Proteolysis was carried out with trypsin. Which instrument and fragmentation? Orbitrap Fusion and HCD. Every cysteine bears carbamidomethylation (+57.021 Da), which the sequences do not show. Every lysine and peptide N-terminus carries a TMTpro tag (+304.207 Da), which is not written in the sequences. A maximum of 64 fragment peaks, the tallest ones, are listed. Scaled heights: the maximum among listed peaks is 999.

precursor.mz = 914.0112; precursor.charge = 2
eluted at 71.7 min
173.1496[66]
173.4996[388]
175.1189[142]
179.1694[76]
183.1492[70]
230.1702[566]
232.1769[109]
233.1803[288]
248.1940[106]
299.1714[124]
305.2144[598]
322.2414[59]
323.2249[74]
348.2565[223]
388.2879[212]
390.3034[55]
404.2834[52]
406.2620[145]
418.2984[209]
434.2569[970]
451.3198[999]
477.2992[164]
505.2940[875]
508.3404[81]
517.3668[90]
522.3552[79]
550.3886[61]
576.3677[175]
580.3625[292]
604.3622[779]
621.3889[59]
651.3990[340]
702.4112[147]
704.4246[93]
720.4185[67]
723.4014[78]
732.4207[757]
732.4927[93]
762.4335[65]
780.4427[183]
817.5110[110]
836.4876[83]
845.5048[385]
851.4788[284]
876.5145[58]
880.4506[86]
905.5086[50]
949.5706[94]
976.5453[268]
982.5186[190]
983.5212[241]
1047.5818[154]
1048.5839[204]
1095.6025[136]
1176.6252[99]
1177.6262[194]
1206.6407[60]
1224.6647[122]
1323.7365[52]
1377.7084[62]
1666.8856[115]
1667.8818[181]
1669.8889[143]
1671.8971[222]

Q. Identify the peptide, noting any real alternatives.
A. EAVQLMAEAEK (high, 99%)

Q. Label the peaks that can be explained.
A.
| m/z | ion |
|---|---|
| 451.3198 | y1 |
| 580.3625 | y2 |
| 651.3990 | y3 |
| 780.4427 | y4 |
| 851.4788 | y5 |
| 982.5186 | y6 |
| 1095.6025 | y7 |
| 434.2569 | b1 |
| 505.2940 | b2 |
| 604.3622 | b3 |
| 732.4207 | b4 |
| 845.5048 | b5 |
| 976.5453 | b6 |
| 1047.5818 | b7 |
| 1176.6252 | b8 |
| 762.4335 | y4-H2O |
| 1206.6407 | y8-NH3 |
| 406.2620 | a1 |
| 477.2992 | a2 |
| 576.3677 | a3 |
| 704.4246 | a4 |
| 817.5110 | a5 |
| 299.1714 | internal-AVQ |
| 305.2144 | cleaved tag |

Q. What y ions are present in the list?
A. y1, y2, y3, y4, y5, y6 and y7.